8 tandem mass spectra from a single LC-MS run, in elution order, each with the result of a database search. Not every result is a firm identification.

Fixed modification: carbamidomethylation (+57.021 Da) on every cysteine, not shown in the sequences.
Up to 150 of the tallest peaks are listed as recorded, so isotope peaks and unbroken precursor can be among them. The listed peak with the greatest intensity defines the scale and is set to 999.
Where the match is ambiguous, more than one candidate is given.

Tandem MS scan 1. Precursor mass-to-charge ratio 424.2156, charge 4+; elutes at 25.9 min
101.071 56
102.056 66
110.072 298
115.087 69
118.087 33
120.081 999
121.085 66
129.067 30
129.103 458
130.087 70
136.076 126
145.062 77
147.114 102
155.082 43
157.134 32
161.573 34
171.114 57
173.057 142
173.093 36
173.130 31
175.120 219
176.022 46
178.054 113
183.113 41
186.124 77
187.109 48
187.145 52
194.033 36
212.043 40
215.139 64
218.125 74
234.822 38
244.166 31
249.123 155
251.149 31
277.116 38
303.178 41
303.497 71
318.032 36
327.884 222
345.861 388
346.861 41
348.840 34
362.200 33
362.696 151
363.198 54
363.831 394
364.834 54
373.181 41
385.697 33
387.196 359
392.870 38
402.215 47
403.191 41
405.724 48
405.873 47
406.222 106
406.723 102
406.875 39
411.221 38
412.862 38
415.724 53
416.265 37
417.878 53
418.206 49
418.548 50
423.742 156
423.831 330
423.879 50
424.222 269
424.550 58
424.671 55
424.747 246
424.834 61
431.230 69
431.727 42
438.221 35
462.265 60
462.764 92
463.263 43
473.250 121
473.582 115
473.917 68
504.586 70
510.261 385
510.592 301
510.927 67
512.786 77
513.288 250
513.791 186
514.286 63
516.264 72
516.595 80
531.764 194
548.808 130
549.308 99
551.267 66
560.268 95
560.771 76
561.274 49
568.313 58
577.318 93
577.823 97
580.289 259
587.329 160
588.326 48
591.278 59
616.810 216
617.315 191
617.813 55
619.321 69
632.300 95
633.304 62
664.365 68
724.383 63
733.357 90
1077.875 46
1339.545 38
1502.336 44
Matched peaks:
120.081,immonium F
110.072,immonium H
513.288,y_4-17
175.120,y_1
616.810,y_10(2+)
617.315,y_10(2+) M+1
587.329,y_5
249.123,a_2
362.696,y_6(2+)
473.250,y_12(3+)
473.582,y_12(3+) M+1
560.268,y_9(2+)
516.595,y_13(3+) M+1
560.771,y_9(2+) M+1
516.264,y_13(3+)
431.230,y_7(2+)
473.917,y_12(3+) M+2
121.085,immonium F M+1
102.056,immonium E
551.267,y_9-18(2+)
724.383,y_6
514.286,y_4-17 M+1
101.071,immonium Q
617.813,y_10(2+) M+2
363.198,y_6(2+) M+1
561.274,y_9(2+) M+2
303.178,y_2
277.116,b_2
416.265,y_3
Putative peptide: FEGKLEEHHGNLQR
Est. probability: 95%
Modifications: none
Monoisotopic mass: 1692.8332 Da
Mass error: +0.0 ppm
Residues the ladder does not order: G3-K4, G10-N11

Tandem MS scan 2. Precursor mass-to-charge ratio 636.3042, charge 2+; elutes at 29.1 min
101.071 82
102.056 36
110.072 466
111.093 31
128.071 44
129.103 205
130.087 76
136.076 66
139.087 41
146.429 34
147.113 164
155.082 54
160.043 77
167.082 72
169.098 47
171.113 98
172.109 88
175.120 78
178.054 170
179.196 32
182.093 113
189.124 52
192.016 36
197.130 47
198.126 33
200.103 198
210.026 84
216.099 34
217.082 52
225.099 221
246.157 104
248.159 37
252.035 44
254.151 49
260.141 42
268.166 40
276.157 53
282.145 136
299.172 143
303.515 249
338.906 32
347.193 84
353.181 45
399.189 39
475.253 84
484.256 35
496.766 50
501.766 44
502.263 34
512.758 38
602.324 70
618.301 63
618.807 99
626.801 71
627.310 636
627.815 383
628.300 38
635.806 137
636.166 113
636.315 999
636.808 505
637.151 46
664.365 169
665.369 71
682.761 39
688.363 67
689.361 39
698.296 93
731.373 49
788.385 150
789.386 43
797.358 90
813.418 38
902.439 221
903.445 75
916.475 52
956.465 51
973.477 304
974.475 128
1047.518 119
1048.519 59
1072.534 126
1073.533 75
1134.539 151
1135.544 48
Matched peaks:
627.310,precursor-18(2+)
110.072,immonium H
627.815,precursor-18(2+) M+1
225.099,b_2
129.103,y_1-18
147.113,y_1
1134.539,y_10
299.172,internal VQA
1047.518,y_9
698.296,b_6
797.358,b_7
475.253,y_4
347.193,y_3
101.071,immonium Q
130.087,y_1-17
1048.519,y_9 M+1
276.157,y_2
916.475,y_8
1135.544,y_10 M+1
399.189,b_7(2+)
102.056,immonium E
Putative peptide: HSMNEVVQAEK
Est. probability: 90%
Modifications: none
Monoisotopic mass: 1270.5976 Da
Mass error: -2.9 ppm
From protein: LTA synthase family protein (KB449_26575, A0ABT6TNW0)
Residues the ladder does not order: N4-V6

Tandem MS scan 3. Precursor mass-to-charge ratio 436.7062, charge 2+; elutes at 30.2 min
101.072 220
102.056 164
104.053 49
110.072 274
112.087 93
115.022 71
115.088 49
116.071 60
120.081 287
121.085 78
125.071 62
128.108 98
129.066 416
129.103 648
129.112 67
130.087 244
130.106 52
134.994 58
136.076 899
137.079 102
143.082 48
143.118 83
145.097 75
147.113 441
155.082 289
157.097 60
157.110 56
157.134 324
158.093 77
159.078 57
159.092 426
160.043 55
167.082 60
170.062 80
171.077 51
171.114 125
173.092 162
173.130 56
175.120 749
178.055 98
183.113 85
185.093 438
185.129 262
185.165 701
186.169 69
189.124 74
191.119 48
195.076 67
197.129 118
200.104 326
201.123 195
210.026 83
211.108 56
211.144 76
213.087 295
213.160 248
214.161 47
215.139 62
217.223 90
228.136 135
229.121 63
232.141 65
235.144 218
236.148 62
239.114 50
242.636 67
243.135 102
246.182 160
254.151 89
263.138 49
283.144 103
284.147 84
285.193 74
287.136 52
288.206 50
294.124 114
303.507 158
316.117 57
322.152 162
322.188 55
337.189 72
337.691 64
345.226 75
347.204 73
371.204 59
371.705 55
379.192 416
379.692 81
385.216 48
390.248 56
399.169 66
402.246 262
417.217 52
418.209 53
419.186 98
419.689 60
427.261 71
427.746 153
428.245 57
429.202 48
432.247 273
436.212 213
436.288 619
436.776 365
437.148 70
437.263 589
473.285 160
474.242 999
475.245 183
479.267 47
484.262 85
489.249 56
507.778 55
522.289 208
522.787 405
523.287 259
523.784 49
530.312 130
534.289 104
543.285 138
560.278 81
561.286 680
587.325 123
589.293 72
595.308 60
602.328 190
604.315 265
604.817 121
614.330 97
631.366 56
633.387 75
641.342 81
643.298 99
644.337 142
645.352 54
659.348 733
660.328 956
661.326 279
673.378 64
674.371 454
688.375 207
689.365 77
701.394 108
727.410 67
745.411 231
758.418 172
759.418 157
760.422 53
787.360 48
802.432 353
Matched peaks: -
Putative peptide: no reliable match

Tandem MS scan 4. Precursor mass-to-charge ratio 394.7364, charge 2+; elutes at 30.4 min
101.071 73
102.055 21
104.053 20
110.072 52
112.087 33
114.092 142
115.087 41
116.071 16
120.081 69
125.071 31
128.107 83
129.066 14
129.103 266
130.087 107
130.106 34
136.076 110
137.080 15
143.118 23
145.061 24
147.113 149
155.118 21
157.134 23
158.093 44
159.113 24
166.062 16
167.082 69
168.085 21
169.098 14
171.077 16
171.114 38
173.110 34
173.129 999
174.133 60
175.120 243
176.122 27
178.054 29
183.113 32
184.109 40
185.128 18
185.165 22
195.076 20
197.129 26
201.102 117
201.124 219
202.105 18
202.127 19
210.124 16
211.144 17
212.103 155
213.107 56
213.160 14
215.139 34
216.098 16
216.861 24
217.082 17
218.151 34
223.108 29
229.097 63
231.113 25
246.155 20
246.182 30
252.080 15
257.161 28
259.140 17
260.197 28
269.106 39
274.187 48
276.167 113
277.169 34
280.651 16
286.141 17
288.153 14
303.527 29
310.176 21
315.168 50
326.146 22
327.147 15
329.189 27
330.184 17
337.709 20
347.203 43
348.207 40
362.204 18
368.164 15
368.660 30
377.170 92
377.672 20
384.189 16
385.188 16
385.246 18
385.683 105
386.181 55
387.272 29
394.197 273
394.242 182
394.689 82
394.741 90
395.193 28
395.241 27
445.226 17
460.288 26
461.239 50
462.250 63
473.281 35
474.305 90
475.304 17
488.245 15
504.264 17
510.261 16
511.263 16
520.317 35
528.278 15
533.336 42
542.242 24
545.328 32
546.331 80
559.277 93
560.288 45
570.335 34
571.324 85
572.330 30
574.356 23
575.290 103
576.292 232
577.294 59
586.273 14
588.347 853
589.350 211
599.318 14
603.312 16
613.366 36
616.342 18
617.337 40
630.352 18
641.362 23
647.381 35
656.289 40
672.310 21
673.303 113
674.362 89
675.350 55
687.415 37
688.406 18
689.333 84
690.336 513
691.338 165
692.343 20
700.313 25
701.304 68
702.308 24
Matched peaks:
173.129,a_2
588.347,y_5
175.120,y_1
201.124,b_2
589.350,y_5 M+1
474.305,y_4
571.324,y_5-17
174.133,a_2 M+1
315.168,b_3
274.187,y_2
158.093,y_1-17
687.415,y_6
570.335,y_5-18
112.087,immonium R-17
183.113,b_2-18
572.330,y_5-17 M+1
387.272,y_3
257.161,y_2-17
176.122,y_1 M+1
202.127,b_2 M+1
475.304,y_4 M+1
384.189,b_4-18
Putative peptide: TVNSIVR
Est. probability: 90%
Modifications: none
Monoisotopic mass: 787.4552 Da
Mass error: +3.9 ppm
From protein: Nucleoside hydrolase (KB449_10015, A0ABT6TEN3)
Residues the ladder does not order: none

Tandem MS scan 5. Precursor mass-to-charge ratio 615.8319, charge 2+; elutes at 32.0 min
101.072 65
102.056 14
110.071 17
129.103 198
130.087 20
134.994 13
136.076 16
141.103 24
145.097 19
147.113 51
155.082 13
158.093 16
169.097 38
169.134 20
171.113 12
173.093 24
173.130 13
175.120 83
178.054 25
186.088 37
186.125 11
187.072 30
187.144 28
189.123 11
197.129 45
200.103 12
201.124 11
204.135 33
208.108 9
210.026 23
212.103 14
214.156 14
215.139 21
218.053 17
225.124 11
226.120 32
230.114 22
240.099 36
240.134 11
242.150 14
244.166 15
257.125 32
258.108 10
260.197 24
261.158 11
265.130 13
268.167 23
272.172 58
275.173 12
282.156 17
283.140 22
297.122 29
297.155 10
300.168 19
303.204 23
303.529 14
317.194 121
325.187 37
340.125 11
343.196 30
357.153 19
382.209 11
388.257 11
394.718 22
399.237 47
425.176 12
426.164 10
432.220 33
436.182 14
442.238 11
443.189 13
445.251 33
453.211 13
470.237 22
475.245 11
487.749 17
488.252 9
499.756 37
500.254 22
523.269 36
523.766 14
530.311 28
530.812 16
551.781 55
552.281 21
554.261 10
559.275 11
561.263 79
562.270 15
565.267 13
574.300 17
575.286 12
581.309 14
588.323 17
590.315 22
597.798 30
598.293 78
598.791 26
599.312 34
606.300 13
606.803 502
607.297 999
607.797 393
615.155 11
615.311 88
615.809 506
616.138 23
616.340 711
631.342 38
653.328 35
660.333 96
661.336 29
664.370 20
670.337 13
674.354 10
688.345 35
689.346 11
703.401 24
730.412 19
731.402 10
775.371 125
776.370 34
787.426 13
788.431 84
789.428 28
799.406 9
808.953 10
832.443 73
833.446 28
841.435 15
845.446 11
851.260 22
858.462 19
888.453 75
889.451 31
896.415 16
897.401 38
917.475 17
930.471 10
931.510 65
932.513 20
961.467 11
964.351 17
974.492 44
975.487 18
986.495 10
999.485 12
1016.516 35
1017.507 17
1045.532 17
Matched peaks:
775.371,y_7
175.120,y_1
888.453,y_8
101.072,immonium Q
197.129,b_2-18
325.187,b_3-18
499.756,y_9-18(2+)
688.345,y_6
1016.516,y_9
776.370,y_7 M+1
445.251,y_4
889.451,y_8 M+1
343.196,b_3
187.144,a_2
500.254,y_9-18(2+) M+1
215.139,b_2
574.300,y_5
158.093,y_1-17
102.056,immonium E
670.337,y_6-18
999.485,y_9-17
689.346,y_6 M+1
Putative peptide: LTQLSNEGNVR
Est. probability: 85%
Modifications: none
Monoisotopic mass: 1229.6364 Da
Mass error: +10.4 ppm
From protein: CBS domain containing-hemolysin-like protein (DFP98_102275, A0A3D9KNI4)
Residues the ladder does not order: L1-T2, G8-V10

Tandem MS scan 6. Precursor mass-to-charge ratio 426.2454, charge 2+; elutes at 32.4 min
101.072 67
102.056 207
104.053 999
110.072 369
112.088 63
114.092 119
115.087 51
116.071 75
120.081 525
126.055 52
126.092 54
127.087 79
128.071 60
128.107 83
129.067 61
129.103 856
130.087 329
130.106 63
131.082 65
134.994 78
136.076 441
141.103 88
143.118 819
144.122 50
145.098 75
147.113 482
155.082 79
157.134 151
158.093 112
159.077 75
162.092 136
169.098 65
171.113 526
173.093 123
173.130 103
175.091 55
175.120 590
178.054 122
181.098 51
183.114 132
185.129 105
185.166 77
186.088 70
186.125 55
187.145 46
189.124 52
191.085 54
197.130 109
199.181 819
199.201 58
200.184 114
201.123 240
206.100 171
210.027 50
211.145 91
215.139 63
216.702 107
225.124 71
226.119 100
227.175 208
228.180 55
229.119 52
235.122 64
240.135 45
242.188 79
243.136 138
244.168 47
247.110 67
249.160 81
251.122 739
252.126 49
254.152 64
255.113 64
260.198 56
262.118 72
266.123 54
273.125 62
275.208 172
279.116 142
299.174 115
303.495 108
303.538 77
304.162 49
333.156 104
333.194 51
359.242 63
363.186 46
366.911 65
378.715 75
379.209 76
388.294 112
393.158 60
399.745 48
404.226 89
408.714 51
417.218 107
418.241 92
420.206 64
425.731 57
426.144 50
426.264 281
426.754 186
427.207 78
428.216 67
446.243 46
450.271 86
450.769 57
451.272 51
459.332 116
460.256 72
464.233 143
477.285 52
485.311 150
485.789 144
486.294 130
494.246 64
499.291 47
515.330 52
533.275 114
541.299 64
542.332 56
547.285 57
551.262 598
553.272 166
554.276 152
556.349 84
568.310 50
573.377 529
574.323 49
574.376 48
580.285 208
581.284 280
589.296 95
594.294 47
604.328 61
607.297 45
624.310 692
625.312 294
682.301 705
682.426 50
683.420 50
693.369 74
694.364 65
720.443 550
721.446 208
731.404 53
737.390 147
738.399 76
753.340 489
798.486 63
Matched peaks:
104.053,immonium M
129.103,y_1-18
251.122,a_2
720.443,y_6
573.377,y_5
120.081,immonium F
147.113,y_1
130.087,y_1-17
721.446,y_6 M+1
275.208,y_2
279.116,b_2
459.332,y_4
299.174,internal NAL
388.294,y_3
333.156,internal FNA
556.349,y_5-17
130.106,y_1-18 M+1
393.158,b_3
252.126,a_2 M+1
574.376,y_5 M+1
446.243,internal FNAL
Putative peptide: MFNALKK
Est. probability: 90%
Modifications: none
Monoisotopic mass: 850.4735 Da
Mass error: +3.2 ppm
Residues the ladder does not order: none
Further peaks fit a co-eluting peptide: VAMSMTGR [z=2] - b_2 171.113, y_1 175.120, y_4 464.233, y_5 551.262, y_6 682.301, y_7 753.340

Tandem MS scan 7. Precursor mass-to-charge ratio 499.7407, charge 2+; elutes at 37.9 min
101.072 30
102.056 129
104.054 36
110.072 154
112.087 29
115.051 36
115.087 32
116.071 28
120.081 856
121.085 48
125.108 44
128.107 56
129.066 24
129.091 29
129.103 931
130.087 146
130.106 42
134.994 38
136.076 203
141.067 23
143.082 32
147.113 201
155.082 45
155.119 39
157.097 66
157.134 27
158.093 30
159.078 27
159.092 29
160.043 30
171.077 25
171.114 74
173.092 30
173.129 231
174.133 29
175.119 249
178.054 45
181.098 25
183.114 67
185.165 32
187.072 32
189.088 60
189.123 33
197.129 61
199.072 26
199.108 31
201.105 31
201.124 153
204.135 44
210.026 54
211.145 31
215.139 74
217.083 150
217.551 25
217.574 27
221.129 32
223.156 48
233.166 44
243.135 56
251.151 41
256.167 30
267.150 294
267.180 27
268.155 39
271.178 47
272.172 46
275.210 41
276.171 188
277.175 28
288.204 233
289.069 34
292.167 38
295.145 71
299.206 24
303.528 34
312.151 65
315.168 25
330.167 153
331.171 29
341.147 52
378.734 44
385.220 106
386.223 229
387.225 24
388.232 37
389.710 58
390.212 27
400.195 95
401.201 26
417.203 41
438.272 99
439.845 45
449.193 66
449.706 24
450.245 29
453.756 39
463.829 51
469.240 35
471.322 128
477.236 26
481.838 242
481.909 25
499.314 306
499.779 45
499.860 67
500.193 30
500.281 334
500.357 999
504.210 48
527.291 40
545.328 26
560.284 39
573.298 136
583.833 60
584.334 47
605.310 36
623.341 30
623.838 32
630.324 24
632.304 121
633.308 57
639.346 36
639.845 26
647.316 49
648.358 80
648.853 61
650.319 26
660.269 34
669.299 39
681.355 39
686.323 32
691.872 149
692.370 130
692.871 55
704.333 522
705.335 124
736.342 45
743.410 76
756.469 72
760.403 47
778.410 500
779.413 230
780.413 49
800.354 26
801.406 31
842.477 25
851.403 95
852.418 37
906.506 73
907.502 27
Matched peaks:
120.081,immonium F
704.333,y_7
267.150,a_2
175.119,y_1
705.335,y_7 M+1
851.403,y_8
295.145,b_2
647.316,y_6
121.085,immonium F M+1
417.203,y_8-18(2+)
268.155,a_2 M+1
560.284,y_5
388.232,y_3
686.323,y_7-18
158.093,y_1-17
112.087,immonium R-17
Putative peptide: FFGSGDNVR
Est. probability: 95%
Modifications: none
Monoisotopic mass: 997.4617 Da
Mass error: +5.1 ppm
From protein: Uncharacterized protein (DFP98_1169, A0A3D9JNS4)
Residues the ladder does not order: G5-D6, N7-V8

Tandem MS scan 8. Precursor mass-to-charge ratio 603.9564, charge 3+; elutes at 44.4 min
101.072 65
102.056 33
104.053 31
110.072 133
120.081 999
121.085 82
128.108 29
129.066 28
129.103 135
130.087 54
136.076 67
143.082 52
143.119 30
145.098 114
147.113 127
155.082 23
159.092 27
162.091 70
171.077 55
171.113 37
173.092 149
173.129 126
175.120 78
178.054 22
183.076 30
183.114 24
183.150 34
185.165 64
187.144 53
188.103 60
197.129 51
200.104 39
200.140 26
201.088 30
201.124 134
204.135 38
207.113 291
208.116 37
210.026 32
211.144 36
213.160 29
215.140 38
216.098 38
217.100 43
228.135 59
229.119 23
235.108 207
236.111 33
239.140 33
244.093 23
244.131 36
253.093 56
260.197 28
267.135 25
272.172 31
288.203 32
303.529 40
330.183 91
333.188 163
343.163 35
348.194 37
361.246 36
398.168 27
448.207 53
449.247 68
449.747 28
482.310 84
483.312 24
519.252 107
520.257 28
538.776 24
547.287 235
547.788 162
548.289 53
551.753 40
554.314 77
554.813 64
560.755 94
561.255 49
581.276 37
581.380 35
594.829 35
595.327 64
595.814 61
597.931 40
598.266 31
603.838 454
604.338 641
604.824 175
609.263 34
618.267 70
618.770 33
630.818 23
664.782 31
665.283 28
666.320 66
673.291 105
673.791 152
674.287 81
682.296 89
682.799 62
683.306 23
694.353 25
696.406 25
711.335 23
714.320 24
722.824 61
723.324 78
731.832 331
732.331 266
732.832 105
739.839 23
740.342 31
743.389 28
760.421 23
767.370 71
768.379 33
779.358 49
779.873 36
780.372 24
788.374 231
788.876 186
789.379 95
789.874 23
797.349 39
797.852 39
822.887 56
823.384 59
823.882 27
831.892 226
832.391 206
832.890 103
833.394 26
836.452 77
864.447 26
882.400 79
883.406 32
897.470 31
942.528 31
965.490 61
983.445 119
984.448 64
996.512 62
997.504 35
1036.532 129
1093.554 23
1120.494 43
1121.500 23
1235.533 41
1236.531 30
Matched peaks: -
Putative peptide: unassigned
Part of the spectrum fits: TAAENDFVTLK [z=2] - y_1 147.113, b_2 173.092, b_3 244.131, y_2 260.197, y_3 361.246, y_7 836.452, y_8 965.490, y_9 1036.532

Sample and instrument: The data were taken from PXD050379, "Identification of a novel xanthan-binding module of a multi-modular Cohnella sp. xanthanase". The sample was taken from Cohnella sp. A xanthan-degrading Cohnella sp. isolate from spoiled food thickener was grown on LB, glucose mineral medium or xanthan mineral medium. Culture supernatant secretomes (three biological replicates per medium) were compared by label-free proteomics to find xanthan-induced enzymes, leading to the xanthanase CspXan9 and its novel CBM66 xanthan-binding module. Culture supernatants in LDS buffer, short NuPAGE run, in-gel trypsin digestion; nanoLC C18 110 min gradient on Q Exactive HF-X, positive DDA HCD; MaxQuant LFQ. Recorded for this sample: strain: 56 VKM B-36720; genome: JAZDQE000000000; material: culture supernatant (secretome); extract: in-gel tryptic digest. Peptides were produced with trypsin as the protease. For these spectra the fragmentation method was HCD.